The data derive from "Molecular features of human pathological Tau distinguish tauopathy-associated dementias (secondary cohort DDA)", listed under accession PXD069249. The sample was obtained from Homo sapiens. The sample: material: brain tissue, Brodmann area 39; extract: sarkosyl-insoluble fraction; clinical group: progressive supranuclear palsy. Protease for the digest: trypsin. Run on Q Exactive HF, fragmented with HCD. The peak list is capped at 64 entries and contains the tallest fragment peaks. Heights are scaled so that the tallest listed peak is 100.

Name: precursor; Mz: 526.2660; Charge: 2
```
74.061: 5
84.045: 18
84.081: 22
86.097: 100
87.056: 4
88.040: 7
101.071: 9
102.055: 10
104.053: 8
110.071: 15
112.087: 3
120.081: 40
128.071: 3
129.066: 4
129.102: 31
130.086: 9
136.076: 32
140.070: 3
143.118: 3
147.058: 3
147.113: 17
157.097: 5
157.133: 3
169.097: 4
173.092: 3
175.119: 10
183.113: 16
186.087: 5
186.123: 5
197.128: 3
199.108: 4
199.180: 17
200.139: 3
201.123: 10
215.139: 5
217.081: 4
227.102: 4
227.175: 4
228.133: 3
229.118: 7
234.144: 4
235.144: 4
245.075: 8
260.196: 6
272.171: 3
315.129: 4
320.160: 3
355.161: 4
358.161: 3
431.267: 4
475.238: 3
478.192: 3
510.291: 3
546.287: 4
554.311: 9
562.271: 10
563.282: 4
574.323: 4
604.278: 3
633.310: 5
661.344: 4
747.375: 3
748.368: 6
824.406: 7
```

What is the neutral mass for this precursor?
1050.517 Da, from (m/z − 1.00728) × 2.

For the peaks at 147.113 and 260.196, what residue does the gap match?
gap=113.083; residue=leucine or isoleucine (L/I); residue mass=113.084

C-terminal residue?
Lysine (K)

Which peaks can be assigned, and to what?
| m/z | ion |
|---|---|
| 147.11 | y1+ +K |
| 260.20 | y2+ +L |
| 574.32 | y6+ |
| 748.37 | y7+ +C(pam) |
| 157.10 | b2+ +GV |
| 130.09 | y1-NH3+ |
| 129.10 | a2+ |
| 315.13 | AGAD internal |
| 84.08 | imm K-NH3 |
| 86.10 | imm L/I |
| 88.04 | imm D |
| 120.08 | imm F |

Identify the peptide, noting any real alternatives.
GVFC(pam)AGADLK 0.99

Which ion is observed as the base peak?
At m/z 86.097: imm L/I, corresponding to the immonium ion of leucine or isoleucine.

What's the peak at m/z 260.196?
Ion y2+ is the peak at m/z 260.196: the last 2 residues (LK), charge 1+.

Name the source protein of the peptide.
Enoyl-CoA hydratase domain-containing protein 2, mitochondrial (ECHDC2, Q86YB7), residues 88 to 97.